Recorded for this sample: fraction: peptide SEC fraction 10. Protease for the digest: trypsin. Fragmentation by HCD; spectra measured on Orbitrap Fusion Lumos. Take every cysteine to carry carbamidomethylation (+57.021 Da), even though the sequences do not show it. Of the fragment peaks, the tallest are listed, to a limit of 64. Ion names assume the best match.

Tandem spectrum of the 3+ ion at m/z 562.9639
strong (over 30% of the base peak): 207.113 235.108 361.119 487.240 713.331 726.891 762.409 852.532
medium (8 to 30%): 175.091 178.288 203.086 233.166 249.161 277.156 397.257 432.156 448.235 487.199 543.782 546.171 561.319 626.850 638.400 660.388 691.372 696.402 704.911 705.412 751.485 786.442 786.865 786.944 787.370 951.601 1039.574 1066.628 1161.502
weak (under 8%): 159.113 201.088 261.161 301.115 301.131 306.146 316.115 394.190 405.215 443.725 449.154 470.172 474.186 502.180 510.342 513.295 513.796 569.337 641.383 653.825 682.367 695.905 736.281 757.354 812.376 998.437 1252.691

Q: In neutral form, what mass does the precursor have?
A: 1685.870 Da. Working: subtract the proton mass 1.00728 from the m/z, then multiply by 3.

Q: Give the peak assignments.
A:
| m/z | ion |
|---|---|
| 397.257 | y_3 |
| 510.342 | y_4 |
| 638.400 | y_5 |
| 751.485 | y_6 |
| 852.532 | y_7 |
| 951.601 | y_8 |
| 1066.628 | y_9 |
| 569.337 | y_10^2 |
| 1252.691 | y_11 |
| 626.850 | y_11^2 |
| 691.372 | y_12^2 |
| 726.891 | y_13^2 |
| 762.409 | y_14^2 |
| 235.108 | b_2 |
| 306.146 | b_3 |
| 736.281 | b_7 |
| 682.367 | y_12-H2O^2 |
| 207.113 | a_2 |
| 201.088 | internal-AE |
| 316.115 | internal-AED |

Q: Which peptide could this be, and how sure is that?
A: YAAEDADVTLQLHLK
ID confidence: 99%
Likely also present: IYQLKPNPAVLICR (3+), giving b_2 277.156, b_3 405.215, y_3 448.235, y_4 561.319, y_5 660.388, y_9 1039.574